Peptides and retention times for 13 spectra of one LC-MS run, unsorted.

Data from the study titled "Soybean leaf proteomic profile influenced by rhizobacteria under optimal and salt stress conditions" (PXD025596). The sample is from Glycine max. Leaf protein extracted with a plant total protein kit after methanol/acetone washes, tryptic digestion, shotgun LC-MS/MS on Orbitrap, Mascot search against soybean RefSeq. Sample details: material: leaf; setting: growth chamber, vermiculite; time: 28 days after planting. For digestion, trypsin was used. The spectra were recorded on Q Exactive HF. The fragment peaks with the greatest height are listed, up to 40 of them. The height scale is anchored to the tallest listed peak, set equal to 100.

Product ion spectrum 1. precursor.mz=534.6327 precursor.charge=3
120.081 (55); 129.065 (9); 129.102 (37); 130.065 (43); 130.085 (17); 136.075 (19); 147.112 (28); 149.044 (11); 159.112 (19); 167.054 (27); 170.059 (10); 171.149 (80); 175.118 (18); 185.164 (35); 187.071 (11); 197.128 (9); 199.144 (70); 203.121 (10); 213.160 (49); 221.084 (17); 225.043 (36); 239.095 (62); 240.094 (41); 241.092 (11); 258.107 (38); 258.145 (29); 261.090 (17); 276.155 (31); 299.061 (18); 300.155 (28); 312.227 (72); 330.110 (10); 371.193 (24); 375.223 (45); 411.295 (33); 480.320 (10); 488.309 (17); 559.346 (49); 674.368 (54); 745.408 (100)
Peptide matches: {"VVLVMESVADALVEK": "99%"}
Marked peaks:
m/z 129.102: y(1)-H2O
m/z 130.085: y(1)-NH3
m/z 147.112: y(1)
m/z 171.149: a(2)
m/z 185.164: int VL-CO
m/z 187.071: int AD
m/z 199.144: b(2)
m/z 213.160: int VL
m/z 258.107: int ADA
m/z 258.145: y(2)-H2O
m/z 261.090: int ME
m/z 276.155: y(2)
m/z 300.155: int DAL
m/z 312.227: b(3)
m/z 371.193: int ADAL
m/z 375.223: y(3)
m/z 411.295: b(4)
m/z 488.309: y(4)
m/z 559.346: y(5)
m/z 674.368: y(6)
m/z 745.408: y(7)
RT (min): 122.8

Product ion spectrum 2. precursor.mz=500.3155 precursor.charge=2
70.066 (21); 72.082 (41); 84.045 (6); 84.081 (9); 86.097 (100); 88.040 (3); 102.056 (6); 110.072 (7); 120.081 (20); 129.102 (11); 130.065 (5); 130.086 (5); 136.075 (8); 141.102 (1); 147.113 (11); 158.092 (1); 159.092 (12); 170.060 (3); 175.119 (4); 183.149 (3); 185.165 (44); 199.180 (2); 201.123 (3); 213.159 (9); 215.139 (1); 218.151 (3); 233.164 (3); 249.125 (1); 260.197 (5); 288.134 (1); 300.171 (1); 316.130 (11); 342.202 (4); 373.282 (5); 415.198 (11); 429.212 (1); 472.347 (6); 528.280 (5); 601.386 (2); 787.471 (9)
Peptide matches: {"VIWEVLLK": "99%"}
Marked peaks:
m/z 72.082: immonium V
m/z 84.045: immonium E-H2O
m/z 84.081: immonium K-NH3
m/z 86.097: immonium L/I
m/z 102.056: immonium E
m/z 129.102: y(1)-H2O
m/z 130.086: y(1)-NH3
m/z 147.113: y(1)
m/z 159.092: immonium W
m/z 185.165: a(2)
m/z 213.159: b(2)
m/z 260.197: y(2)
m/z 288.134: int WE-CO
m/z 300.171: int IW
m/z 316.130: int WE
m/z 342.202: int EVL
m/z 373.282: y(3)
m/z 415.198: int WEV
m/z 429.212: int IWE
m/z 472.347: y(4)
m/z 528.280: b(4)
m/z 601.386: y(5)
m/z 787.471: y(6)
RT (min): 113.4

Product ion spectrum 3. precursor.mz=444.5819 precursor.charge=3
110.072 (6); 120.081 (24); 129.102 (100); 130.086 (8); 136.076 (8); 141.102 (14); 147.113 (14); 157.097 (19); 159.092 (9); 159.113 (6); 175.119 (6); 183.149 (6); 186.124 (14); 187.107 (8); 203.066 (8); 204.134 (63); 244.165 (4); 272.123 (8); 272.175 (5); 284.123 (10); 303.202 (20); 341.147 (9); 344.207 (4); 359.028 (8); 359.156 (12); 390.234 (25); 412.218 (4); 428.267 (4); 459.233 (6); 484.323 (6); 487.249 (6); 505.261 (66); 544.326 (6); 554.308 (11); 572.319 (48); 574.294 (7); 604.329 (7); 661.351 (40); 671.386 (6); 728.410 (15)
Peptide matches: {"KWISGVGVDSVGK": "99%"}
Marked peaks:
m/z 129.102: y(1)-H2O
m/z 130.086: y(1)-NH3
m/z 147.113: y(1)
m/z 157.097: int GV
m/z 159.092: immonium W
m/z 186.124: y(2)-H2O
m/z 187.107: y(2)-NH3
m/z 203.066: int DS
m/z 204.134: y(2)
m/z 272.123: int GVD
m/z 303.202: y(3)
m/z 359.156: int GVDS
m/z 390.234: y(4)
m/z 428.267: b(3)
m/z 487.249: y(5)-H2O
m/z 505.261: y(5)
m/z 544.326: a(5)
m/z 554.308: b(5)-H2O
m/z 572.319: b(5)
m/z 604.329: y(6)
m/z 661.351: y(7)
m/z 671.386: b(6)
m/z 728.410: b(7)
RT (min): 74.1

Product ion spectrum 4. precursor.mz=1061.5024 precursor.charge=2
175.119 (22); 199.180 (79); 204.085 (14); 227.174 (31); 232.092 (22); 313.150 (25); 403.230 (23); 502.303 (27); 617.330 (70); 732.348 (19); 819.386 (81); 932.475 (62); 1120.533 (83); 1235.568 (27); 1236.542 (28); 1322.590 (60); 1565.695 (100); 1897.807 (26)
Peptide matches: {"LISGSVDQSDGMLSDDVVER": "99%"}
Marked peaks:
m/z 175.119: y(1)
m/z 199.180: a(2)
m/z 227.174: b(2)
m/z 232.092: int SGS
m/z 403.230: y(3)
m/z 502.303: y(4)
m/z 617.330: y(5)
m/z 732.348: y(6)
m/z 819.386: y(7)
m/z 932.475: y(8)
m/z 1120.533: y(10)
m/z 1235.568: y(11)
m/z 1322.590: y(12)
m/z 1565.695: y(14)
RT (min): 91.6

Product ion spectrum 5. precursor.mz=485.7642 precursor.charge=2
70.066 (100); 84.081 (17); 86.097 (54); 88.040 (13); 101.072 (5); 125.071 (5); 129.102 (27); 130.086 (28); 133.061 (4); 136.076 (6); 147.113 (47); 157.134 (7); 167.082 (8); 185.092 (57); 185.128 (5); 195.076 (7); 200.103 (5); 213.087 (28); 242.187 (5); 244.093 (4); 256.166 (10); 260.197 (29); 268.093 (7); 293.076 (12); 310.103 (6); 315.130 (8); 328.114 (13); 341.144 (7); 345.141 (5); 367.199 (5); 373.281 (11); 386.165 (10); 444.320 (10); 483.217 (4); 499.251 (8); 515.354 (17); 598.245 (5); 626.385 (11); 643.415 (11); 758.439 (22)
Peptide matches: {"DPDQAALLK": "99%"}
Marked peaks:
m/z 70.066: immonium P
m/z 84.081: immonium K-NH3
m/z 86.097: immonium L/I
m/z 88.040: a(1)
m/z 101.072: immonium Q
m/z 129.102: y(1)-H2O
m/z 130.086: y(1)-NH3
m/z 147.113: y(1)
m/z 157.134: int AL-CO
m/z 185.092: a(2)
m/z 185.128: int AL
m/z 195.076: b(2)-H2O
m/z 200.103: int QA
m/z 213.087: b(2)
m/z 242.187: y(2)-H2O
m/z 244.093: int DQ
m/z 256.166: int AAL
m/z 260.197: y(2)
m/z 310.103: b(3)-H2O
m/z 315.130: int DQA
m/z 328.114: b(3)
m/z 341.144: int PDQ
m/z 373.281: y(3)
m/z 386.165: int DQAA
m/z 444.320: y(4)
m/z 483.217: int PDQAA
m/z 515.354: y(5)
m/z 598.245: b(6)
m/z 626.385: y(6)-NH3
m/z 643.415: y(6)
m/z 758.439: y(7)
RT (min): 58.7

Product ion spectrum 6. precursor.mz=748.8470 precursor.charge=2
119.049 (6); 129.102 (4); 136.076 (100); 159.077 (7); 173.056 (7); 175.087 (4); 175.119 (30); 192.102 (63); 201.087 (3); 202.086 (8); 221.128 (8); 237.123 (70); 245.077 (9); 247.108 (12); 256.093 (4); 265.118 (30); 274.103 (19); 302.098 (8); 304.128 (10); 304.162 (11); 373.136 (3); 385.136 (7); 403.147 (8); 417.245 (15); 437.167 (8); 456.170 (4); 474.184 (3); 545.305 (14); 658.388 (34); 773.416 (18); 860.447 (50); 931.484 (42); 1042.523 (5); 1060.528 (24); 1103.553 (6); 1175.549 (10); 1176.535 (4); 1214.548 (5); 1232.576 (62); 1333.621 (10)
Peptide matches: {"YTGDEASDLQLER": "99%"}
Marked peaks:
m/z 136.076: immonium Y
m/z 159.077: int TG
m/z 173.056: int GD
m/z 175.119: y(1)
m/z 201.087: int EA
m/z 237.123: a(2)
m/z 245.077: int DE
m/z 247.108: b(2)-H2O
m/z 256.093: int TGD-H2O
m/z 265.118: b(2)
m/z 274.103: int TGD
m/z 302.098: int GDE
m/z 304.128: b(3)-H2O
m/z 304.162: y(2)
m/z 373.136: int GDEA
m/z 403.147: int TGDE
m/z 417.245: y(3)
m/z 437.167: b(4)
m/z 545.305: y(4)
m/z 658.388: y(5)
m/z 773.416: y(6)
m/z 860.447: y(7)
m/z 931.484: y(8)
m/z 1042.523: y(9)-H2O
m/z 1060.528: y(9)
m/z 1175.549: y(10)
m/z 1232.576: y(11)
m/z 1333.621: y(12)
RT (min): 68.9

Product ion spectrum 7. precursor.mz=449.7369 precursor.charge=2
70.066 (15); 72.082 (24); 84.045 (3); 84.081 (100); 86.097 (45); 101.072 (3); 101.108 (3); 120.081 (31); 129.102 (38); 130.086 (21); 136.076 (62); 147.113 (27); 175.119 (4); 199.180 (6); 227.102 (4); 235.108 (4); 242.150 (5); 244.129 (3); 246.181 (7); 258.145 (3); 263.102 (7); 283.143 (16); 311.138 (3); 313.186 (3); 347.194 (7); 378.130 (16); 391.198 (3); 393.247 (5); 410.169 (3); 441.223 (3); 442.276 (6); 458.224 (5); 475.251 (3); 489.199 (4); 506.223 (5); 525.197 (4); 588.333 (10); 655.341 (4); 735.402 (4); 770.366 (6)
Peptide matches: {"KDFDFVK": "99%"}
Marked peaks:
m/z 72.082: immonium V
m/z 84.081: immonium K-NH3
m/z 101.108: a(1)
m/z 120.081: immonium F
m/z 129.102: y(1)-H2O
m/z 130.086: y(1)-NH3
m/z 147.113: y(1)
m/z 227.102: b(2)-NH3
m/z 244.129: b(2)
m/z 246.181: y(2)
m/z 378.130: int DFD
m/z 391.198: b(3)
m/z 393.247: y(3)
m/z 410.169: int FDF
m/z 441.223: parent-NH3^2+
m/z 489.199: b(4)-NH3
m/z 506.223: b(4)
m/z 525.197: int DFDF
m/z 655.341: y(5)
m/z 770.366: y(6)
Likely interfering peptide: YFLQAEK [z=2] - b(2) 311.138, y(3) 347.194, y(4) 475.251, y(5) 588.333, y(6) 735.402
RT (min): 63.6

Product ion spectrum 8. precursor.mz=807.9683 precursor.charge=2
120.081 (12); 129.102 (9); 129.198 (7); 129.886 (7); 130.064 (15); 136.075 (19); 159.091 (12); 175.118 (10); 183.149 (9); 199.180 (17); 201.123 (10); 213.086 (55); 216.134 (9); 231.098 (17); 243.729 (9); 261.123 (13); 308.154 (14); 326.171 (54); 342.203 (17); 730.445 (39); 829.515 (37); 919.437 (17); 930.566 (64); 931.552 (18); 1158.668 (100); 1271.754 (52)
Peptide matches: {"ETLIDLTVIEILSR": "99%"}
Marked peaks:
m/z 175.118: y(1)
m/z 201.123: int TV
m/z 213.086: b(2)-H2O
m/z 231.098: b(2)
m/z 326.171: b(3)-H2O
m/z 342.203: int LID
m/z 730.445: y(6)
m/z 829.515: y(7)
m/z 930.566: y(8)
m/z 1158.668: y(10)
m/z 1271.754: y(11)
RT (min): 149.9

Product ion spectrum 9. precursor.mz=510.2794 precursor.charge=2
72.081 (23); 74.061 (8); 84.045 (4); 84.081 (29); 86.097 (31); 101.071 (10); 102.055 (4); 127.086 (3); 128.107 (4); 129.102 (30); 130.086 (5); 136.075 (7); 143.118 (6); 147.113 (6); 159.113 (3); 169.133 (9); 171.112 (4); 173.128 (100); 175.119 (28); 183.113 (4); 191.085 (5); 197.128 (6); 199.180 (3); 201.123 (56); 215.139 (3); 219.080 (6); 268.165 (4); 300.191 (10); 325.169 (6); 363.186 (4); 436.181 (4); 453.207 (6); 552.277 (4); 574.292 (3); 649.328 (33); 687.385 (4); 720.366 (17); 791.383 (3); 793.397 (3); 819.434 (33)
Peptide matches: {"TVVAPVYDR": "99%"}
Marked peaks:
m/z 72.081: immonium V
m/z 74.061: a(1)
m/z 136.075: immonium Y
m/z 143.118: int VA-CO
m/z 169.133: int PV-CO
m/z 171.112: int VA
m/z 173.128: a(2)
m/z 175.119: y(1)
m/z 183.113: b(2)-H2O
m/z 197.128: int PV
m/z 201.123: b(2)
m/z 268.165: int VAP
m/z 300.191: b(3)
m/z 325.169: y(5)^2+
m/z 436.181: y(3)-NH3
m/z 453.207: y(3)
m/z 552.277: y(4)
m/z 649.328: y(5)
m/z 720.366: y(6)
m/z 819.434: y(7)
RT (min): 57.8

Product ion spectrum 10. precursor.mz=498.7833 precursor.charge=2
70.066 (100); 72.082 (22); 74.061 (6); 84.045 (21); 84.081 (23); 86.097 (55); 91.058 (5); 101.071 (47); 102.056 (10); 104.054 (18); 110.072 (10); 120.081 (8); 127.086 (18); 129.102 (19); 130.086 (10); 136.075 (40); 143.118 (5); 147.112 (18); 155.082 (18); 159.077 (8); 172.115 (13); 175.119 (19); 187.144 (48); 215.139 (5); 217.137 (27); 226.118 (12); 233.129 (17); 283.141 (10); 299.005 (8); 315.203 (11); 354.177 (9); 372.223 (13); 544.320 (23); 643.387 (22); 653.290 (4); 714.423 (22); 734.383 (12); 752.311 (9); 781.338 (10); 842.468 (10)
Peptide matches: {"GPQAVGQAIR": "99%"}
Marked peaks:
m/z 70.066: immonium P
m/z 72.082: immonium V
m/z 84.045: immonium Q-NH3
m/z 86.097: immonium L/I
m/z 101.071: immonium Q
m/z 127.086: a(2)
m/z 155.082: b(2)
m/z 175.119: y(1)
m/z 226.118: int PQ
m/z 283.141: b(3)
m/z 354.177: b(4)
m/z 544.320: y(5)
m/z 643.387: y(6)
m/z 714.423: y(7)
RT (min): 49.2

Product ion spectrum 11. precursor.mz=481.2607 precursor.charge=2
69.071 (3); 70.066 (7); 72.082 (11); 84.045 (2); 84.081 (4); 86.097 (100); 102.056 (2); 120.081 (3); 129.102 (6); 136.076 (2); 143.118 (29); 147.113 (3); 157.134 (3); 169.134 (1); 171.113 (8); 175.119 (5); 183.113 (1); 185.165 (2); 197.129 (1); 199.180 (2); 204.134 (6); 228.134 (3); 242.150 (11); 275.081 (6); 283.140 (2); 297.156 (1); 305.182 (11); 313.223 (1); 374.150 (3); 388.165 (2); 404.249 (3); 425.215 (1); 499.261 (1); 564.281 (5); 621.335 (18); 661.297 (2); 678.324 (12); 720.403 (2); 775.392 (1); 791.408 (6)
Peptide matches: {"GLINC[+57.0215]VTGK": "99%"}
Marked peaks:
m/z 72.082: immonium V
m/z 84.081: immonium K-NH3
m/z 86.097: immonium L/I
m/z 129.102: y(1)-H2O
m/z 143.118: a(2)
m/z 147.113: y(1)
m/z 171.113: b(2)
m/z 204.134: y(2)
m/z 228.134: int IN
m/z 275.081: int NC[+57.0215]
m/z 305.182: y(3)
m/z 374.150: int NC[+57.0215]V
m/z 388.165: int INC[+57.0215]
m/z 404.249: y(4)
m/z 564.281: y(5)
m/z 661.297: y(6)-NH3
m/z 678.324: y(6)
m/z 791.408: y(7)
Likely interfering peptide: AGIVPVSYR [z=2] - y(1) 175.119, b(3) 242.150, y(3) 425.215, y(5) 621.335, y(6) 720.403
RT (min): 69.0

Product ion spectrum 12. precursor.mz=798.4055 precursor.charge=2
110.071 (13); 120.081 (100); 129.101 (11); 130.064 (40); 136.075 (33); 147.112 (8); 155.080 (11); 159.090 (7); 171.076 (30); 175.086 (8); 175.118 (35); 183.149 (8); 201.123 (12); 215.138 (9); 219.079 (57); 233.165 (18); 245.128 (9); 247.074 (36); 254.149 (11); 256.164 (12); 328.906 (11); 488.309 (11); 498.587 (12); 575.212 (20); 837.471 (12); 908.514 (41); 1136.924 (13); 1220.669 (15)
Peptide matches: {"DMEGAAIAYVSDLLK": "99%"}
Marked peaks:
m/z 129.101: y(1)-H2O
m/z 136.075: immonium Y
m/z 147.112: y(1)
m/z 219.079: a(2)
m/z 247.074: b(2)
m/z 256.164: int AAI
m/z 488.309: y(4)
m/z 575.212: b(6)
m/z 837.471: y(7)
m/z 908.514: y(8)
m/z 1220.669: y(12)
RT (min): 142.6

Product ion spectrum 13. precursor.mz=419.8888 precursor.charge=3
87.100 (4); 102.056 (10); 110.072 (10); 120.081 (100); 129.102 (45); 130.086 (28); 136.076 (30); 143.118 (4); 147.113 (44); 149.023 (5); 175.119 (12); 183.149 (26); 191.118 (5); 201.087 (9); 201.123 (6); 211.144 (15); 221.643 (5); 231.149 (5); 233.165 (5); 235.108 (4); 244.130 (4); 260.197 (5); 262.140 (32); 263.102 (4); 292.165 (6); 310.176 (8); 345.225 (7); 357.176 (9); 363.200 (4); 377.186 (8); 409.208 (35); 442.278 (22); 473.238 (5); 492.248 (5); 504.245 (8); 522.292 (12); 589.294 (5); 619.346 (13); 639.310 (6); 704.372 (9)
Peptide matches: {"YKAEFPIFDK": "98%"}
Marked peaks:
m/z 102.056: immonium E
m/z 120.081: immonium F
m/z 129.102: y(1)-H2O
m/z 130.086: y(1)-NH3
m/z 136.076: immonium Y
m/z 147.113: y(1)
m/z 183.149: int PI-CO
m/z 201.087: int AE
m/z 211.144: int PI
m/z 235.108: int FD-CO
m/z 244.130: y(2)-H2O
m/z 262.140: y(2)
m/z 263.102: int FD
m/z 292.165: b(2)
m/z 310.176: y(5)^2+
m/z 363.200: b(3)
m/z 409.208: y(3)
m/z 473.238: int PIFD
m/z 492.248: b(4)
m/z 522.292: y(4)
m/z 619.346: y(5)
m/z 639.310: b(5)
RT (min): 94.2